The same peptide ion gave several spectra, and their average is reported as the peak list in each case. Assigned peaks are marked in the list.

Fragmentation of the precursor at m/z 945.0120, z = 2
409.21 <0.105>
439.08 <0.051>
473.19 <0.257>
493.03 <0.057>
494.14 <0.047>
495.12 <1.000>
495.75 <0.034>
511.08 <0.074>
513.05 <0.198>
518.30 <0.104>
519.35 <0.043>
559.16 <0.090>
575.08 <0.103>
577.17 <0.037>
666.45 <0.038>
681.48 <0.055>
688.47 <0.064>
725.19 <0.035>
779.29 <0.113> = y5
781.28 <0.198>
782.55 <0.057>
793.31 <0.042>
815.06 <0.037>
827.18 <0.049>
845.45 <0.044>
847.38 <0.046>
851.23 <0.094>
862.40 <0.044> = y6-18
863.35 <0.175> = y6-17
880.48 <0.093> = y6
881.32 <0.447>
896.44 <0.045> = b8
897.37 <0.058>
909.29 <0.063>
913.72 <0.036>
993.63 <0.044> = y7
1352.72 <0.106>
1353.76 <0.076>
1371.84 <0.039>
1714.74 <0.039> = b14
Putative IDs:
1) DHVFVLGKITWDFRR [85%]
Modified residues: none
Formula: C89H133N25O21
Backbone bonds with an ion: 4 of 14
Order taken from the database: D1-K8, W11-R14

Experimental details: Sample source (organism): Arabidopsis thaliana. Fragmentation was carried out by CID. Fragment masses are of low resolution, good to about 0.5 m/z.